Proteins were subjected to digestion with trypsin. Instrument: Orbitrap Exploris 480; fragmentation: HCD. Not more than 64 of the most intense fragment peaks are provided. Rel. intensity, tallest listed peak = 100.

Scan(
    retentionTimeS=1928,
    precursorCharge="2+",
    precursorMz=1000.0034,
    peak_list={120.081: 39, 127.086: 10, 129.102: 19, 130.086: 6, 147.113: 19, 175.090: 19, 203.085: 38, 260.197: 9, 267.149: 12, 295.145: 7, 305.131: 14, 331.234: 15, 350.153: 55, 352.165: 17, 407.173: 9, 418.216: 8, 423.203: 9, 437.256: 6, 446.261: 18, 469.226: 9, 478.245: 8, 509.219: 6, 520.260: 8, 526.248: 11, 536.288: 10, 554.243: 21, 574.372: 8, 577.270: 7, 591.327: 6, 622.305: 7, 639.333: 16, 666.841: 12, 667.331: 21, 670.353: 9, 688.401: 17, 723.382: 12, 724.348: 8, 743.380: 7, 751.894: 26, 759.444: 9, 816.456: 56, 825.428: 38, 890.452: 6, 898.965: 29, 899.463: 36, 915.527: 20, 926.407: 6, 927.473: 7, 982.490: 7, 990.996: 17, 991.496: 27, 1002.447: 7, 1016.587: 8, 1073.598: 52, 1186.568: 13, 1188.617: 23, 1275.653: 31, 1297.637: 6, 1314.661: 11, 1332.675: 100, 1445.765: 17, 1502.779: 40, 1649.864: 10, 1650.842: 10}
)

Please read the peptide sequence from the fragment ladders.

With m/z 1000.0034 and charge 2+, the precursor has a neutral mass of 1997.992 Da.

y series | from C-terminus | start H2O + H+ (19.018):
y1 147.113: +128.095 = K
y2 260.197: +113.084 = L/I
y3 331.234: +71.037 = A
y4 446.261: +115.027 = D
y6 688.401: +242.140 = a gap consistent with E + L/I, or K + N
y ion 816.456: +128.055 = a gap consistent with Q, or A + G
y ion 915.527: +99.071 = V
y ion 1073.598: +158.071 = a gap consistent with A + S, or G + T
y ion 1188.617: +115.019 = D
y ion 1275.653: +87.036 = S
y ion 1332.675: +57.022 = G
y ion 1445.765: +113.090 = L/I
y ion 1502.779: +57.014 = G
Intact peptide (MH+) less the final y ion: 496.22 = a gap, left open

The b ladder begins at 1.007 (a proton) and is read from the N-terminus:
b2 203.085: +202.078 = a gap consistent with A + M, or C + V, or D + S, or T + T
b3 350.153: +147.068 = F
b5 554.243: +204.090 = a gap consistent with F + G
b6 667.331: +113.088 = L/I
b7 724.348: +57.017 = G
b9 926.407: +202.059 = a gap consistent with A + M, or C + V, or D + S

The complement of y 1502.779 lies 147.07 from b 350.153: F

Partial sequence: (202.078 Da)FFGLGSD(158.071 Da)V(128.055 Da)(242.140 Da)DALK. Read L as L or I.

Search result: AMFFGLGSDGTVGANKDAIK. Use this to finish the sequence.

AM accounts for the 202.078 gap (calc. 202.078).
GT accounts for the 158.071 gap (calc. 158.069).
GA accounts for the 128.055 gap (calc. 128.059).
NK accounts for the 242.140 gap (calc. 242.138).
The whole peptide comes to 1997.988 Da, against 1997.992 measured.

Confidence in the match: almost certain
Ions assigned: 120.081 = imm F, 129.102 = y1-H2O, 130.086 = y1-NH3, 147.113 = y1, 175.090 = a2, 203.085 = b2, 260.197 = y2, 267.149 = int(FF-CO), 295.145 = int(FF), 331.234 = y3, 350.153 = b3, 352.165 = int(FFG), 446.261 = y4, 526.248 = a5, 554.243 = b5, 639.333 = a6, 666.841 = y14++, 667.331 = b6, 688.401 = y6, 723.382 = y15++, 724.348 = b7, 743.380 = y16-NH3++, 751.894 = y16++, 816.456 = y8, 825.428 = y17++, 890.452 = y18-NH3++, 898.965 = y18++, 899.463 = y18++ M+1, 915.527 = y9, 926.407 = b9, 990.996 = parent-H2O++, 991.496 = parent-NH3++, 1073.598 = y11, 1188.617 = y12, 1275.653 = y13, 1314.661 = y14-H2O, 1332.675 = y14, 1445.765 = y15, 1502.779 = y16